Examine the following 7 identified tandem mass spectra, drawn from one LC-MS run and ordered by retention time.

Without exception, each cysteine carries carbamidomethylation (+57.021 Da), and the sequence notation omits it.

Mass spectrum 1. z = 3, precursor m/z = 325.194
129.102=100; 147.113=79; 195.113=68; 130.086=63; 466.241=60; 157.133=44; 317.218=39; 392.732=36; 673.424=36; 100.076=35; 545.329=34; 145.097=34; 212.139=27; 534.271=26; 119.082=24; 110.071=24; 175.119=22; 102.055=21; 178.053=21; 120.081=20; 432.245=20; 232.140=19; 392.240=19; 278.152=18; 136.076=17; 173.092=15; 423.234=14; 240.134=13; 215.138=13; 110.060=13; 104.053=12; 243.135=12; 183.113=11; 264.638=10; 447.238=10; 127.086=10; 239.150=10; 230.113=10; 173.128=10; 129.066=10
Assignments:
147.113 y1
317.218 y3
432.245 y4
545.329 y5
673.424 y6
173.092 b2
129.102 y1-H2O
130.086 y1-NH3
392.240 y7-H2O(2+)
392.732 y7-NH3(2+)
145.097 a2
Candidates:
- ATQKLDGLK: secure

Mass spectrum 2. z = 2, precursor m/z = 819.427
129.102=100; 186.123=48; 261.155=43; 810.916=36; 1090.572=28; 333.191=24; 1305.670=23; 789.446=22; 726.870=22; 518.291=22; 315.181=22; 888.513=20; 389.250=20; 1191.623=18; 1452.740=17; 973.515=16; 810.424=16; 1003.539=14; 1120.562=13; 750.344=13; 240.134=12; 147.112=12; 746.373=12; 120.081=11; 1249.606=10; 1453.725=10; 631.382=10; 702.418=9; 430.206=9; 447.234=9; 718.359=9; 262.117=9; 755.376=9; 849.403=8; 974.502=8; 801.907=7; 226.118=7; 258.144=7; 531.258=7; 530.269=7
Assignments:
147.112 y1
261.155 y2
389.250 y3
518.291 y4
631.382 y5
702.418 y6
789.446 y7
888.513 y8
1003.539 y9
1090.572 y10
1191.623 y11
1305.670 y12
1452.740 y13
726.870 y13(2+)
186.123 b2
333.191 b3
447.234 b4
750.344 b7
849.403 b8
1120.562 b11
1249.606 b12
746.373 b14(2+)
129.102 y1-H2O
718.359 y13-NH3(2+)
315.181 b3-H2O
430.206 b4-NH3
530.269 b5-H2O
531.258 b5-NH3
810.424 prec-H2O(2+)
810.916 prec-NH3(2+)
240.134 internal EK-H2O
258.144 internal EK
262.117 internal FN
120.081 Imm-F
Candidates:
- GKFNTSDVSAIEKNK: secure

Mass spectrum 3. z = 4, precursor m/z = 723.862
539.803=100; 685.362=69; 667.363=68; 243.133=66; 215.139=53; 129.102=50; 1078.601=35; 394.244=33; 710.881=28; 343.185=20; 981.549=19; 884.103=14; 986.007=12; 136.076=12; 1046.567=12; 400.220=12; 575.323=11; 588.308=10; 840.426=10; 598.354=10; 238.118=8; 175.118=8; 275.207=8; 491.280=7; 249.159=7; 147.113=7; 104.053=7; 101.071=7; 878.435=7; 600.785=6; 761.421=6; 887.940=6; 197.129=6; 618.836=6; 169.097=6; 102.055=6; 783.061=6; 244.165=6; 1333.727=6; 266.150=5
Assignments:
175.118 y1
588.308 y5
685.362 y6
343.185 y6(2+)
981.549 y9
491.280 y9(2+)
1078.601 y10
539.803 y10(2+)
575.323 y11(2+)
618.836 y12(2+)
1333.727 y13
667.363 y13(2+)
710.881 y14(2+)
169.097 internal AP
266.150 internal APP
394.244 internal PPAK
101.071 Imm-Q
102.055 Imm-E
104.053 Imm-M
Candidates:
- (+42.01)-LEMTAAKNTNNNQSPSAPPAKPPSTQR: probable

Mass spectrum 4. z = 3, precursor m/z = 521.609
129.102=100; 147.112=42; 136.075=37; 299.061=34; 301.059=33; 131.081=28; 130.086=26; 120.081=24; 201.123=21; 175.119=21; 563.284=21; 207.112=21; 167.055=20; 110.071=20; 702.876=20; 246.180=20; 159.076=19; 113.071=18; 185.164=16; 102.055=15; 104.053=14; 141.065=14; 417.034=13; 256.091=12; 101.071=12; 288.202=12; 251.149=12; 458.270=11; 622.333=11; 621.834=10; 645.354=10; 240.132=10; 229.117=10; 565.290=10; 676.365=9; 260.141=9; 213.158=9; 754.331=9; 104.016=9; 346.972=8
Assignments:
147.112 y1
246.180 y2
563.284 y5
676.365 y6
645.354 y11(2+)
702.876 y12(2+)
159.076 b2
129.102 y1-H2O
130.086 y1-NH3
141.065 b2-H2O
256.091 b3-H2O
131.081 a2
102.055 Imm-E
104.053 Imm-M
Candidates:
- GTDLEKDKIGMEVK: probable

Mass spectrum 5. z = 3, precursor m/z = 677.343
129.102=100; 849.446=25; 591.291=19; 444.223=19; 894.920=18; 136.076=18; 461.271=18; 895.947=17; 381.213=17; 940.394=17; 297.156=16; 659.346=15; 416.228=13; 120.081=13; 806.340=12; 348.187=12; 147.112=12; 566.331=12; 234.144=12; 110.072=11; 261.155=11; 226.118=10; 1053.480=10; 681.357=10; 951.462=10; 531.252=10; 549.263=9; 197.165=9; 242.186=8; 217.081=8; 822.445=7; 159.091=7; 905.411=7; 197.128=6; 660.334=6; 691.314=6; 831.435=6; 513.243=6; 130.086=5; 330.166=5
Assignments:
147.112 y1
234.144 y2
381.213 y3
566.331 y5
681.357 y6
849.446 y8
894.920 y15(2+)
951.462 y16(2+)
242.186 b2
591.291 b9(2+)
129.102 y1-H2O
130.086 y1-NH3
831.435 y8-H2O
120.081 Imm-F
136.076 Imm-Y
159.091 Imm-W
Candidates:
- KLWGDRYFDPAN(+0.98)GKFSK: secure

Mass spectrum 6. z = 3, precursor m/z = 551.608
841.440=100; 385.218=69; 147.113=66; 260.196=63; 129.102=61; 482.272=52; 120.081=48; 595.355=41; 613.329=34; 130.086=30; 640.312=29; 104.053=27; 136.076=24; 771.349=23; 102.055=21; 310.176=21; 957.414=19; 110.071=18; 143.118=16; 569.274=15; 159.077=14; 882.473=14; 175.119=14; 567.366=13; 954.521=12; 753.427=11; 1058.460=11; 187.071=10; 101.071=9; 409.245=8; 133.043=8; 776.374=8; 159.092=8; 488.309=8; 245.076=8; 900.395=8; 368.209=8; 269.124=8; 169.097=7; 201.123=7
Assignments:
147.113 y1
310.176 y2
409.245 y3
569.274 y4
640.312 y5
771.349 y6
900.395 y7
957.414 y8
1058.460 y9
385.218 b3
482.272 b4
595.355 b5
753.427 b7
882.473 b8
129.102 y1-H2O
130.086 y1-NH3
368.209 b7-H2O(2+)
159.077 internal TG
187.071 internal GE
102.055 Imm-E
104.053 Imm-M
133.043 Imm-C(cam)
136.076 Imm-Y
Candidates:
- RLDPLTGEMACVYK: secure

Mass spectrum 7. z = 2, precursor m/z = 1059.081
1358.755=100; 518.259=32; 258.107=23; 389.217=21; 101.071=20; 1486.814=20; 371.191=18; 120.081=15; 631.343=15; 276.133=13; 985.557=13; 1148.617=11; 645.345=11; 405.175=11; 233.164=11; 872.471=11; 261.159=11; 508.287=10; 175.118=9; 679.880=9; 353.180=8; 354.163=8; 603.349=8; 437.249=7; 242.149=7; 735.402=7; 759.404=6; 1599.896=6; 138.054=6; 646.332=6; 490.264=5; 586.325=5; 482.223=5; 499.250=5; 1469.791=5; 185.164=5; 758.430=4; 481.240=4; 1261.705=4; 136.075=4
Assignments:
175.118 y1
437.249 y3
508.287 y4
645.345 y5
758.430 y6
872.471 y7
985.557 y8
1148.617 y9
1261.705 y10
1358.755 y11
679.880 y11(2+)
1486.814 y12
1599.896 y13
261.159 b2
389.217 b3
518.259 b4
631.343 b5
759.404 b6
1469.791 y12-NH3
735.402 y12-NH3(2+)
233.164 a2
490.264 a4
603.349 a5
242.149 internal LQ
258.107 internal QE
276.133 internal FQ
353.180 internal QEL-H2O
371.191 internal QEL
405.175 internal FQE
499.250 internal QELQ
101.071 Imm-Q
120.081 Imm-F
136.075 Imm-Y
Candidates:
- LFQELQPLYLNLHAYVR: secure

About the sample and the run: The biological material was derived from Homo sapiens. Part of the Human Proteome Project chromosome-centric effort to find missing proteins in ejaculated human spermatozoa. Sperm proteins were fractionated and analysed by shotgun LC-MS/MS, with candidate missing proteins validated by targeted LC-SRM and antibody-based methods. Experimental condition: material: ejaculated spermatozoa. The digest was prepared with trypsin. Fragmentation method: HCD.